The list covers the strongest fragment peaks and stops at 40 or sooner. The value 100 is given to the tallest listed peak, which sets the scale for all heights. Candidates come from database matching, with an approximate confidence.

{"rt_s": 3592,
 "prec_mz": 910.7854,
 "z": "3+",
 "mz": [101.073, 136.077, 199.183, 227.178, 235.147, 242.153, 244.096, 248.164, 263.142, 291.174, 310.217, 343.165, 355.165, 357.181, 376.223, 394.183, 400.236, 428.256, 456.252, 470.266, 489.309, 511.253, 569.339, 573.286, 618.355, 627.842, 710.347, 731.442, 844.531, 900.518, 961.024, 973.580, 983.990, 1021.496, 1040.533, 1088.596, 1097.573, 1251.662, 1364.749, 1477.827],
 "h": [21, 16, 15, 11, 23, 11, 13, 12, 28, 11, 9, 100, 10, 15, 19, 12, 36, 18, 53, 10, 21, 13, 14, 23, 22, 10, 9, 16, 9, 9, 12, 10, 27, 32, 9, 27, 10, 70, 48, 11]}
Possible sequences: {"YVMVNQNYEDLLNLPDVHPWDR": "possible, 60%"}
Measured neutral mass: 2729.334 Da
Fragment matches:
ion	m/z
Q immonium	101.073
Y immonium	136.077
a2	235.147
b2	263.142
b3	394.183
y8^2+	511.253
y4	573.286
y5	710.347
y8	1021.496
Probable co-eluting peptide: VDQIIYDELLEIQTK, 2+, precursor 910.49. Ions: y2 248.164, b3 343.165, y3 376.223, b4 456.252, y4 489.309, b5 569.339, y5 618.355, y6 731.442, y7 844.531, y9 1088.596, y10 1251.662, y11 1364.749, y12 1477.827

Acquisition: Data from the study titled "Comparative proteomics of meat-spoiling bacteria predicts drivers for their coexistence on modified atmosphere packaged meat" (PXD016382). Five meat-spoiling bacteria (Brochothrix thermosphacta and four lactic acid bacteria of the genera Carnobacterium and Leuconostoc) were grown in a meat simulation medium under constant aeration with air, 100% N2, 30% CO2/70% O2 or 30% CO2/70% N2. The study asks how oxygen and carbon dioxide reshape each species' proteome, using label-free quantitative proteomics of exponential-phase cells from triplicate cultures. Conditions of this sample: material: bacterial cells; medium: meat simulation medium; time: exponential growth phase. The enzyme used for digestion was trypsin. Which instrument and fragmentation? Q Exactive HF-X and HCD.